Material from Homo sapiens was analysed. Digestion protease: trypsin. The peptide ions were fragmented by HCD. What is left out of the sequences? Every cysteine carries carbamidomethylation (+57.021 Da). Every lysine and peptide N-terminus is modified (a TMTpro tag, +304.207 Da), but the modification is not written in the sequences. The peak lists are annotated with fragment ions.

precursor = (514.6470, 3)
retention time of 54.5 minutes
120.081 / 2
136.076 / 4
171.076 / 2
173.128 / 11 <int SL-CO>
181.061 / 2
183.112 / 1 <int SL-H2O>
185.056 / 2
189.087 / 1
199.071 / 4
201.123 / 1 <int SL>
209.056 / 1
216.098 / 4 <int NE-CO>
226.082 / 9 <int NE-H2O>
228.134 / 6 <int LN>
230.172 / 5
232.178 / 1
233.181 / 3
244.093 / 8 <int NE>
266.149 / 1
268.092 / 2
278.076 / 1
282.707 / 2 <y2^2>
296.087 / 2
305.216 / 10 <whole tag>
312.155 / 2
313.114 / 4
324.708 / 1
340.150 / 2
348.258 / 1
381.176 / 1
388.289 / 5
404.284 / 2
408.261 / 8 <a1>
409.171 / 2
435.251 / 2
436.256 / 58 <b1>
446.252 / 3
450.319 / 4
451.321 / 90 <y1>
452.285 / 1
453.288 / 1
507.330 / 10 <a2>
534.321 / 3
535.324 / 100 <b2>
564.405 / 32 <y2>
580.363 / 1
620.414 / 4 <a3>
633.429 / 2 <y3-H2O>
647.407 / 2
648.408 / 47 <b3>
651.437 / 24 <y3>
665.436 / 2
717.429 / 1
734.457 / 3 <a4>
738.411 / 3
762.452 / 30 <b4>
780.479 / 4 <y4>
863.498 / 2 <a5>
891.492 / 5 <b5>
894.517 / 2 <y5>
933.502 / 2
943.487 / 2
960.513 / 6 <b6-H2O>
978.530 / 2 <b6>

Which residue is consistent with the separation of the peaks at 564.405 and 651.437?
A difference of 87.032 is observed; it matches serine (S), residue mass 87.032.

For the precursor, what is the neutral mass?
First m/z − 1.00728, then × 3: 1540.919 Da.

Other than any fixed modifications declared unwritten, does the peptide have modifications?
No, none.

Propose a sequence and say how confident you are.
MVLNESLK (prob. 99%)

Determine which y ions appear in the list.
y1, y2, y3, y4 and y5.

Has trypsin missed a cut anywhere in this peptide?
Missed cleavages: none.

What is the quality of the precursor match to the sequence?
The m/z should be 514.6454 in theory, so the error is +3.1 ppm.